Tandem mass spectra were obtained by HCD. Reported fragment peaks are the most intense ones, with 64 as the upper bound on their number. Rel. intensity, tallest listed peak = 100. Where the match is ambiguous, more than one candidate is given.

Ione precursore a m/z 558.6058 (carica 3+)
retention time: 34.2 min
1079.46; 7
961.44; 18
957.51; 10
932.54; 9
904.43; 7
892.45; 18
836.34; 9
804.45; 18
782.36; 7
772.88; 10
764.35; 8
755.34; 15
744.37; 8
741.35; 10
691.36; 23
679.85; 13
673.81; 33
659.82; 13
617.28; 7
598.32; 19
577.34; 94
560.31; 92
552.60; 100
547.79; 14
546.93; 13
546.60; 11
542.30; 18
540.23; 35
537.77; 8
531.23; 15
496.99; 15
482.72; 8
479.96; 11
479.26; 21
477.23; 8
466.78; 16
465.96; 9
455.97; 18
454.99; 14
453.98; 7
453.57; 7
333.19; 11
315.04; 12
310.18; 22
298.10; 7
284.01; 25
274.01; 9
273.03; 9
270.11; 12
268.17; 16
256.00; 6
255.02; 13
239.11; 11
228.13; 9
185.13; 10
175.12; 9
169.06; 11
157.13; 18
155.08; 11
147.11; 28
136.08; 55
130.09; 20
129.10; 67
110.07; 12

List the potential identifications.
EGEYTHHKDPGIYK
Probability: 99%

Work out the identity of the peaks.
110.07 Imm-H, 129.10 y1-18, 130.09 y1-17, 136.08 Imm-Y, 147.11 y1, 155.08 internal PG, 169.06 b2-18, 239.11 internal TH, 268.17 internal PGI, 270.11 internal DPG, 298.10 b3-18, 310.18 y2, 453.57 y11^3+, 479.26 y8^2+, 482.72 b8-18^2+, 540.23 b9-18^2+, 547.79 y9^2+, 552.60 precursor-18^3+, 560.31 y5-17, 577.34 y5, 598.32 y10^2+, 617.28 b11-18^2+, 673.81 b12-18^2+, 679.85 y11^2+, 744.37 y12^2+, 755.34 b13-18^2+, 764.35 b13^2+, 772.88 y13^2+, 836.34 b7-18, 957.51 y8, 1079.46 b9-18